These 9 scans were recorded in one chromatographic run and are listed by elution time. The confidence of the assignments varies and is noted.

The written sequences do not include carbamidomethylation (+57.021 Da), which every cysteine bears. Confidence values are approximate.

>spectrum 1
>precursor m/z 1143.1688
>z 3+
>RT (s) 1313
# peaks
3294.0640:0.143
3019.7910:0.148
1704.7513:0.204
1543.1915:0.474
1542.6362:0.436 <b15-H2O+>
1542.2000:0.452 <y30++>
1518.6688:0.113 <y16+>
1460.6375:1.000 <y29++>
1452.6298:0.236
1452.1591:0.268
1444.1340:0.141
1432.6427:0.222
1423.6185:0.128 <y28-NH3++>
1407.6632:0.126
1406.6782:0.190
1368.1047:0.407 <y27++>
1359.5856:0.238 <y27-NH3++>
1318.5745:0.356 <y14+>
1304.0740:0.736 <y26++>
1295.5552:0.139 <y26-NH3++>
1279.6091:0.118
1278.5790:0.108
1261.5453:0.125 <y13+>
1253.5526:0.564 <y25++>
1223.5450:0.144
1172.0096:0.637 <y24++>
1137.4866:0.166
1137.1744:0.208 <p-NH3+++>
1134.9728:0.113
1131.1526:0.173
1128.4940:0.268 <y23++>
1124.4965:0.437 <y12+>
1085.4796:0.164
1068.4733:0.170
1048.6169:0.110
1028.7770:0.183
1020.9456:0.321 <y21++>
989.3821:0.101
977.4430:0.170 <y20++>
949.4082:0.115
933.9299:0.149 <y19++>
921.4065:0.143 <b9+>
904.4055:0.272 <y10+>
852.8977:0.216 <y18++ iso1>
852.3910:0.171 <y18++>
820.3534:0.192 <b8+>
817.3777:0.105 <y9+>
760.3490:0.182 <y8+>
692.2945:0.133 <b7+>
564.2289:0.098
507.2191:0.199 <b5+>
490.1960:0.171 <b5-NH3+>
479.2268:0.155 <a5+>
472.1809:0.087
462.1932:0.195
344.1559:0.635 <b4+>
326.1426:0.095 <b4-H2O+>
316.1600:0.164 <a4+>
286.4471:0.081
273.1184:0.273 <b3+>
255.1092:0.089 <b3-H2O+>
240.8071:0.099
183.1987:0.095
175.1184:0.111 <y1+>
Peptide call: GTNAYGQQTYSSQSSYGQSLGHGYSGSSAGGPER isolated at M+1 - 0.99

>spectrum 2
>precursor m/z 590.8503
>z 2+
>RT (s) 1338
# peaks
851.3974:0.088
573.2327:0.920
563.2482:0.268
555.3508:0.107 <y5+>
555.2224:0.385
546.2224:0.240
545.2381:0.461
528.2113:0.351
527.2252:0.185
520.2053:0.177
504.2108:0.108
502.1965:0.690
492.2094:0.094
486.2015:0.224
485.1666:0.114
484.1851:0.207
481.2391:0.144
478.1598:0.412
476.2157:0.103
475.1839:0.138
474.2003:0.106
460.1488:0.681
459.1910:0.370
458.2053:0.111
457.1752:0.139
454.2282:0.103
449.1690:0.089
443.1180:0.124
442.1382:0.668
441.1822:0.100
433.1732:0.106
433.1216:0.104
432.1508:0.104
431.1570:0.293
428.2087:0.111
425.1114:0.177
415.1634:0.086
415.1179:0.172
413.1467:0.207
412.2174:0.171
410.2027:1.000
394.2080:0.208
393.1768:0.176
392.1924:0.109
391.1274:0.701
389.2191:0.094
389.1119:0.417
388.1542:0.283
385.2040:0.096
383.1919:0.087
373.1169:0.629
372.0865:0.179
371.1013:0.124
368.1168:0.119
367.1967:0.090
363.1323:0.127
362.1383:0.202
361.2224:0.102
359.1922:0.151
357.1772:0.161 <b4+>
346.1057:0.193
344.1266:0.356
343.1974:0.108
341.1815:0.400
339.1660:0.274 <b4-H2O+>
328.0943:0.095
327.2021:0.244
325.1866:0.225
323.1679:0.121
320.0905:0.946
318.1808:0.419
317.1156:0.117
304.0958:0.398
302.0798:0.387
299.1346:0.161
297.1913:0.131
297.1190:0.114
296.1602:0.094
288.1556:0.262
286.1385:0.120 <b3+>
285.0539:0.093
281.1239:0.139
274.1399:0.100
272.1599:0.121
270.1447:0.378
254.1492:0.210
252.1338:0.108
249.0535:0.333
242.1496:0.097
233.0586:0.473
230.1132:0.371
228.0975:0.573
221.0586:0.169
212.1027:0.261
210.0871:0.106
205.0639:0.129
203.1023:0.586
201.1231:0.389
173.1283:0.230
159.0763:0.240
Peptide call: VDAAVVAPTKPL - 0.30

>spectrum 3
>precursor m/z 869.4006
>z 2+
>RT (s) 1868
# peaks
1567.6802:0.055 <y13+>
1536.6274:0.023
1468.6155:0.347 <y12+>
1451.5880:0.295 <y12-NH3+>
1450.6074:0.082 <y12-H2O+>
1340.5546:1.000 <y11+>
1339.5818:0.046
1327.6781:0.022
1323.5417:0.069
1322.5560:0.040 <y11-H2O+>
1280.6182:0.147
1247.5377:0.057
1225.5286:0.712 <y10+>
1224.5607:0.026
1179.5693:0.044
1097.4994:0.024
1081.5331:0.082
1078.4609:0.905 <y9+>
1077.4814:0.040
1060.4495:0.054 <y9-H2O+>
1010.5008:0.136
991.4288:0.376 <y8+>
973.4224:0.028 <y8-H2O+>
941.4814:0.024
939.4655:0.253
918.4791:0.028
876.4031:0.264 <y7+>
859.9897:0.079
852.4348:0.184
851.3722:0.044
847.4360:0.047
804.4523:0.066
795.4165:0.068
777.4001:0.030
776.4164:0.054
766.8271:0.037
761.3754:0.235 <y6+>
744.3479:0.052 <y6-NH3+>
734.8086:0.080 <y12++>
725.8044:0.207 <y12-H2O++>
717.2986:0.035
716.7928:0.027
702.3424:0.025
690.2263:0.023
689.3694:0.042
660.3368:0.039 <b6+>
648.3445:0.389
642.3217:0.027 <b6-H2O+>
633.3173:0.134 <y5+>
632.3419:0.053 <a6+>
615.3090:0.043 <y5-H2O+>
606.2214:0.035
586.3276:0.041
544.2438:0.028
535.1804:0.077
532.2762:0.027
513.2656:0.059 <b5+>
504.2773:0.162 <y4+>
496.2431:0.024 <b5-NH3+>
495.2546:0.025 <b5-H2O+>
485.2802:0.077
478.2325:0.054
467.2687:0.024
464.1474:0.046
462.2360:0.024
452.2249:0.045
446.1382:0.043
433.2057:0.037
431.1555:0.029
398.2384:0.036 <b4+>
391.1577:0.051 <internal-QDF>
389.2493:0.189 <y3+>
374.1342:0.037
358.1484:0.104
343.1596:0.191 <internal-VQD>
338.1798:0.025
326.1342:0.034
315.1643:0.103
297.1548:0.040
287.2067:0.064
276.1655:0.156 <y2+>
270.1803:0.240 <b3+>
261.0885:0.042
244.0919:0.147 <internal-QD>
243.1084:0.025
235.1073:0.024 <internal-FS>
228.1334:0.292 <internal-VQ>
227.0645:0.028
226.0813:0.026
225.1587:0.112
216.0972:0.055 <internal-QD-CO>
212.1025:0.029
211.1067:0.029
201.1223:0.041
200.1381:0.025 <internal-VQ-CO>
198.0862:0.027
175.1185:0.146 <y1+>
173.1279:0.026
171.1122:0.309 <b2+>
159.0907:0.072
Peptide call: GLVQDFSDDQQ[Deamidated]DITR - 0.90; alternatively GLVQDFSDDQ[Deamidated]QDITR - 0.10

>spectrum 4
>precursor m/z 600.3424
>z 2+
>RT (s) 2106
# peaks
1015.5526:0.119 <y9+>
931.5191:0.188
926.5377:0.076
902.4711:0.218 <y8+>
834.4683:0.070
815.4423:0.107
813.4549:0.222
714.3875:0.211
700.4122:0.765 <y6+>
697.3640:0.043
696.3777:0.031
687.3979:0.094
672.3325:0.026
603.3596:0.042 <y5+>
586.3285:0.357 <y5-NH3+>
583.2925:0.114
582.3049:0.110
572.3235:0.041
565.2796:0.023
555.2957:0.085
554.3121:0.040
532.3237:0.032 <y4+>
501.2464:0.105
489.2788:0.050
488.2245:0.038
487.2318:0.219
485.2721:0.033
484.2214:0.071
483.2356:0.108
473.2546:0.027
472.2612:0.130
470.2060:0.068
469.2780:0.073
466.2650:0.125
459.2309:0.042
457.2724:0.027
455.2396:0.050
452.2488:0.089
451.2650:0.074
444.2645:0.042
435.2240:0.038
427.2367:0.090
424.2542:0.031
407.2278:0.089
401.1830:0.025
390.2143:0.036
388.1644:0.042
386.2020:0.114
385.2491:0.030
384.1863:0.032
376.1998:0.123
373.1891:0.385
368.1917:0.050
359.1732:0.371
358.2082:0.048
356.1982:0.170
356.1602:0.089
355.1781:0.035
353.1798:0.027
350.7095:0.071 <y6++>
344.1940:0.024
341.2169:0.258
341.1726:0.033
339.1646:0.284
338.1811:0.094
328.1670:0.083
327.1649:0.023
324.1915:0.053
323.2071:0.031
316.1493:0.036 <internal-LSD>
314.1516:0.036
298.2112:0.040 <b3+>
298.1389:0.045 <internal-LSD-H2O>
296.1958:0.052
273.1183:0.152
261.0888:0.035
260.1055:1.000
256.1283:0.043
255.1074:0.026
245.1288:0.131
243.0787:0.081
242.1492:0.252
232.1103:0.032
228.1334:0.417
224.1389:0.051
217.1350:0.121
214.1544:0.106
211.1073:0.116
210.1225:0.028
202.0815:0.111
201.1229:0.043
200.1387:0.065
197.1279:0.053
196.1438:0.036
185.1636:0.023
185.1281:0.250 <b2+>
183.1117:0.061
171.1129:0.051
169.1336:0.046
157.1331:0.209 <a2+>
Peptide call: ALLSDPAFRPL - 0.99

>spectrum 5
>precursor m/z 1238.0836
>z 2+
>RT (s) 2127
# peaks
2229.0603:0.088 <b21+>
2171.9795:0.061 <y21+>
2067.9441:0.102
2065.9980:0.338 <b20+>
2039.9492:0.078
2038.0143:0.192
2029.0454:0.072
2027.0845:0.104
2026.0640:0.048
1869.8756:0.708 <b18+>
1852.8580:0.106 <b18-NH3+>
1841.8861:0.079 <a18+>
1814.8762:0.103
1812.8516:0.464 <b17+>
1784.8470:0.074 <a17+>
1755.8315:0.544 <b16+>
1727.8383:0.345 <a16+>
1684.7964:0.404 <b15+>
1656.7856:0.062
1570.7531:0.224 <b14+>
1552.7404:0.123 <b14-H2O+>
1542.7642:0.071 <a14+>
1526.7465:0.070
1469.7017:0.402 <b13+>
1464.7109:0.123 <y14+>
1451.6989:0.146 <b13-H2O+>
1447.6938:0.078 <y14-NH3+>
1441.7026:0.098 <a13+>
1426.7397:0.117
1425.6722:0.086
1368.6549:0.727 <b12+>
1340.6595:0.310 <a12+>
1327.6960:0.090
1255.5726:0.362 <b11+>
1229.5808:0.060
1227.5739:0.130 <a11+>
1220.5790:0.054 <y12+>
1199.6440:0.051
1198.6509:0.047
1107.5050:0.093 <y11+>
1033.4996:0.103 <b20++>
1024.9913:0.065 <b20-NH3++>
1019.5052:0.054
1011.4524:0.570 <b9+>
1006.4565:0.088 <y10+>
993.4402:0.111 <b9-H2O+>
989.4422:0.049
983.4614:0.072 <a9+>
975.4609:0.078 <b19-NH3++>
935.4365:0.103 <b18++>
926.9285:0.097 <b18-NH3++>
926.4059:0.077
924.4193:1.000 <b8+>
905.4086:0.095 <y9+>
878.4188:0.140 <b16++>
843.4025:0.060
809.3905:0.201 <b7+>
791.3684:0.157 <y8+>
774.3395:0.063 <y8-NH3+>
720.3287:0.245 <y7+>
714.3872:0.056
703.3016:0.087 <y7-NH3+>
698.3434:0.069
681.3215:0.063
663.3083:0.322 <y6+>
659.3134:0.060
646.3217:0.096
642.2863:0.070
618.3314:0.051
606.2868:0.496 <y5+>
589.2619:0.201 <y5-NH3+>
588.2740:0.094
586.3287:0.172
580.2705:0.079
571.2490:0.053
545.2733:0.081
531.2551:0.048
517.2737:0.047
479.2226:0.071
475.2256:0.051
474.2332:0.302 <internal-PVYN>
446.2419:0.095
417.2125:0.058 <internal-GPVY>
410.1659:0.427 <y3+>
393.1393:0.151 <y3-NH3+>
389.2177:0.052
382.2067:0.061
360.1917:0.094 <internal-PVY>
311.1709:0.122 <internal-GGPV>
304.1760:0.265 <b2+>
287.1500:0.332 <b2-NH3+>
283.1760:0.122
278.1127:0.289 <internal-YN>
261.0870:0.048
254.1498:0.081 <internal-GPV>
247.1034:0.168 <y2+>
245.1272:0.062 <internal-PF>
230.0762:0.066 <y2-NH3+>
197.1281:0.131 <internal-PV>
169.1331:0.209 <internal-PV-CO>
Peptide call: FRPSSAYDSPFLTTNAGGPVYNN - 0.99

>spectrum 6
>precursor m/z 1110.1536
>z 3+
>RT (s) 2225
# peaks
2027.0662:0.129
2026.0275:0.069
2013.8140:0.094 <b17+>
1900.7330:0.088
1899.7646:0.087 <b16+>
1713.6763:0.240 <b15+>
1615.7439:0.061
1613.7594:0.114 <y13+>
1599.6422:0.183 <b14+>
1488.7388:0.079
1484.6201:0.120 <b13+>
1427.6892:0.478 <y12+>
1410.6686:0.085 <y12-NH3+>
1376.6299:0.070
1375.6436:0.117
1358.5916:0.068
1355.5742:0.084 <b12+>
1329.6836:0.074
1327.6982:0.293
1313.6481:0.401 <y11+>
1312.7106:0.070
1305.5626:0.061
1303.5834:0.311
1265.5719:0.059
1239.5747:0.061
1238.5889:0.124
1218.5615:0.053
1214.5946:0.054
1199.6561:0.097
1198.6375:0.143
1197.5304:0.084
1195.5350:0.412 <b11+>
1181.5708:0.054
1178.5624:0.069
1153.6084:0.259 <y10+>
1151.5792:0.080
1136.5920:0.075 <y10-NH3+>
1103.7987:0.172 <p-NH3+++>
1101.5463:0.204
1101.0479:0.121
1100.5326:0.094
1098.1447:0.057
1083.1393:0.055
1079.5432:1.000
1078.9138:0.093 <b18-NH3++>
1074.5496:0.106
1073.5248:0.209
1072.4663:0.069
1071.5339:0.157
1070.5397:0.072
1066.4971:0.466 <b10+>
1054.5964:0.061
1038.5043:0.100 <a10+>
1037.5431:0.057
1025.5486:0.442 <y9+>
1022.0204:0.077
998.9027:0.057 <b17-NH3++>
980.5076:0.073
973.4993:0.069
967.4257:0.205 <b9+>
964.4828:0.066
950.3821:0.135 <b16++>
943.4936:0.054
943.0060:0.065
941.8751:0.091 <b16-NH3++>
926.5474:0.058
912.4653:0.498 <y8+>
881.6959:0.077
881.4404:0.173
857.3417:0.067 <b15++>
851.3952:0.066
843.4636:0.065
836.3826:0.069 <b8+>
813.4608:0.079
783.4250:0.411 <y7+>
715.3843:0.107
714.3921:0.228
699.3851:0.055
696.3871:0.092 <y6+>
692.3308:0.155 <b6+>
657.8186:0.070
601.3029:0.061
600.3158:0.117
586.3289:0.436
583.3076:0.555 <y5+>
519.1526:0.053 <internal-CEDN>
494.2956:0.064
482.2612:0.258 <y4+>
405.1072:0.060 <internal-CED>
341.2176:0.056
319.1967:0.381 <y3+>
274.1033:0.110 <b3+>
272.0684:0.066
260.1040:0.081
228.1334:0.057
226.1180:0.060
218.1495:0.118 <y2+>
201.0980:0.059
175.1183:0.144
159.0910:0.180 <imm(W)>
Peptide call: SGEVYRGSMVECEDNWNCQLESITYTAK isolated at M+2 - 0.99

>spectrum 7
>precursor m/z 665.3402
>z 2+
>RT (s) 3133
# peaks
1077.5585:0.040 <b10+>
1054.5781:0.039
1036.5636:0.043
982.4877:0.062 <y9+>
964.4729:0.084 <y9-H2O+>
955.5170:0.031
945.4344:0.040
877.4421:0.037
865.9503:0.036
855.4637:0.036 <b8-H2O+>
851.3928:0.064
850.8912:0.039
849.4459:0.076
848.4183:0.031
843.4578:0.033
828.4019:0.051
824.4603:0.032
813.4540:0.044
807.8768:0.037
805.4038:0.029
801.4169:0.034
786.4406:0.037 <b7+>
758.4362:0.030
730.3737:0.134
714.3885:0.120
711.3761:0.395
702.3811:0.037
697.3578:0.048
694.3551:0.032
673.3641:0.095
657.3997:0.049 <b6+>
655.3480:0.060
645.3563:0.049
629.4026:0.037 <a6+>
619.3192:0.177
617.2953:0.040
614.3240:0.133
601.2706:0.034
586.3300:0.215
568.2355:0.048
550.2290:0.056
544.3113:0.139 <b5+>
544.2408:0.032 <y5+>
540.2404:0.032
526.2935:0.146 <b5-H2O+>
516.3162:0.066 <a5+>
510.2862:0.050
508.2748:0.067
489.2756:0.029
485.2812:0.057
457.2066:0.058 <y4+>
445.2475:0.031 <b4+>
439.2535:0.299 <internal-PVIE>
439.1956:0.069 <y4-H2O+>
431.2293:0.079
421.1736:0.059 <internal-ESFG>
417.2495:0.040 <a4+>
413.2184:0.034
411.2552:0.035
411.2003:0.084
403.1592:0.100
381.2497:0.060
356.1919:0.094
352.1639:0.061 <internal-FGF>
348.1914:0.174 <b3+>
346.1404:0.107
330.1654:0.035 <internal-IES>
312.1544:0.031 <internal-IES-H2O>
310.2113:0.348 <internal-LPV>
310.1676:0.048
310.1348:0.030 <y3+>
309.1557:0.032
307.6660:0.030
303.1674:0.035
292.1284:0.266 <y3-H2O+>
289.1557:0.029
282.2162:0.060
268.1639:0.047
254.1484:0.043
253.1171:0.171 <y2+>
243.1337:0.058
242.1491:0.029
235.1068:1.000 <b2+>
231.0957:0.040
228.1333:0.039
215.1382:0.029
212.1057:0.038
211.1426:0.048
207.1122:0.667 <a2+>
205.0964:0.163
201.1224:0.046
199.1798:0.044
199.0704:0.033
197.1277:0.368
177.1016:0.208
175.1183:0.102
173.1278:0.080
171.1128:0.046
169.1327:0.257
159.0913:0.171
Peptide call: AYLPVIESFGFS - 0.99

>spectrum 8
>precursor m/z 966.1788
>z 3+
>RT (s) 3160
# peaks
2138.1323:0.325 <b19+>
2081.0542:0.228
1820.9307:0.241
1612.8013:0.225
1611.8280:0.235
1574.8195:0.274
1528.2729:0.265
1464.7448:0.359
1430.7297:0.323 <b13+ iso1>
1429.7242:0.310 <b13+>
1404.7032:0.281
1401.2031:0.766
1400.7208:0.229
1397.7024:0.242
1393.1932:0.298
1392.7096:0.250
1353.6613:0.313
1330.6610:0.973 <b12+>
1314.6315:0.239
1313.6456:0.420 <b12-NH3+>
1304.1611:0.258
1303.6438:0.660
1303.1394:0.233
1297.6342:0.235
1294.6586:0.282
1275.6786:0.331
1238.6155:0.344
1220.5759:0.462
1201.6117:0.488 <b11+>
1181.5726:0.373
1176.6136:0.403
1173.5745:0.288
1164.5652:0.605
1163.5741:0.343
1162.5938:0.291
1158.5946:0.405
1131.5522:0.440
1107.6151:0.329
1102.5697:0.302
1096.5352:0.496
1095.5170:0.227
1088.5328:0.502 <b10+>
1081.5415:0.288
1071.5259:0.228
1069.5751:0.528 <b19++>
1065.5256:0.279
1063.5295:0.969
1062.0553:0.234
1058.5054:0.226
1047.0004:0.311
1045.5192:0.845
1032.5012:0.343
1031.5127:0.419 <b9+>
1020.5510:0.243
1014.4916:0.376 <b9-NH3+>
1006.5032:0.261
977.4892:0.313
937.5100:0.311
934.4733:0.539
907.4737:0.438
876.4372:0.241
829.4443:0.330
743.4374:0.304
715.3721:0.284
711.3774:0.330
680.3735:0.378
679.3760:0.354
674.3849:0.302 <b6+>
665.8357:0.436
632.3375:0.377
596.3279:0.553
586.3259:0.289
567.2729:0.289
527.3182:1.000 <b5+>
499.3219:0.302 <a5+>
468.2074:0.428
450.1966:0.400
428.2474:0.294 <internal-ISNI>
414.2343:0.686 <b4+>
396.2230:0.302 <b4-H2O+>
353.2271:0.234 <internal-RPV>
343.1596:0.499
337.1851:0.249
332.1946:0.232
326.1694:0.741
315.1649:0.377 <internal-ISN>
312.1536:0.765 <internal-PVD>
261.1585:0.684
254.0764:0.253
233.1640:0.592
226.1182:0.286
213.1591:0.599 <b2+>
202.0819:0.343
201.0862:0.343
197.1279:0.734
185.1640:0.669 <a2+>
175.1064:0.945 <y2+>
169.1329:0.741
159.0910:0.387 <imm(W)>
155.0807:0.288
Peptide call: VISNIFNNEGLEVLGWRPVPVDSSVVG - 0.90

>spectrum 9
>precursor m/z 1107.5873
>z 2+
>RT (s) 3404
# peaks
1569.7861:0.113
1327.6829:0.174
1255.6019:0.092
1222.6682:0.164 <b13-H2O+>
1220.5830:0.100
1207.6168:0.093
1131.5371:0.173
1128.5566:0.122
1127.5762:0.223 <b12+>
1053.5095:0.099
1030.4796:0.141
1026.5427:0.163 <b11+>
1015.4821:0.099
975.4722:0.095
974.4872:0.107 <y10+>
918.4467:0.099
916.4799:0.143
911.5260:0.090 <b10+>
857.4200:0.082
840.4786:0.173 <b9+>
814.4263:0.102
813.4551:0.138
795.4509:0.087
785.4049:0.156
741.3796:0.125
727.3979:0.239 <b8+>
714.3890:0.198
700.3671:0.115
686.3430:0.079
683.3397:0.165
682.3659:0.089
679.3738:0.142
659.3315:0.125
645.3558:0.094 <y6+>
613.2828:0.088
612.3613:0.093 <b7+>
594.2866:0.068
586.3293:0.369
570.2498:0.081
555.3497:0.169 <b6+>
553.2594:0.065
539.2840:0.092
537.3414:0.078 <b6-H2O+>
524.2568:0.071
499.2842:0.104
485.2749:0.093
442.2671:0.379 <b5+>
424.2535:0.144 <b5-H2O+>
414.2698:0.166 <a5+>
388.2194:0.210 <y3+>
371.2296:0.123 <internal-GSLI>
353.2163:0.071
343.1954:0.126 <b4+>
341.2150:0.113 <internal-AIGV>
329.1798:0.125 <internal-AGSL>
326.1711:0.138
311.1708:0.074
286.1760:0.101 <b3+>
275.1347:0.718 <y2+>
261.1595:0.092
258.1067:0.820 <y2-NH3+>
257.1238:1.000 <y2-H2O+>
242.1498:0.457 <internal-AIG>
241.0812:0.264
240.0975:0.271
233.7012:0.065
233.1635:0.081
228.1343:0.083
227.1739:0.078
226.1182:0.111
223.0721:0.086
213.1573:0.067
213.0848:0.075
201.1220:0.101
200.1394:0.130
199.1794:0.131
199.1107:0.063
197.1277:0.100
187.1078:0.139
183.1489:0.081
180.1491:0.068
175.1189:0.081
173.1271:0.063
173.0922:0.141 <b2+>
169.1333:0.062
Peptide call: TAIGVLGDLADTLGSNAGSLIQQ - 0.99

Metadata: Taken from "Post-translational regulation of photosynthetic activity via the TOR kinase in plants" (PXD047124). The sample was taken from Nicotiana benthamiana. The sample: material: leaf; treatment: AZD-8055 (TOR inhibitor); dose: 10 µM. Proteins were subjected to digestion with trypsin. Fragmentation by HCD; spectra measured on Q Exactive.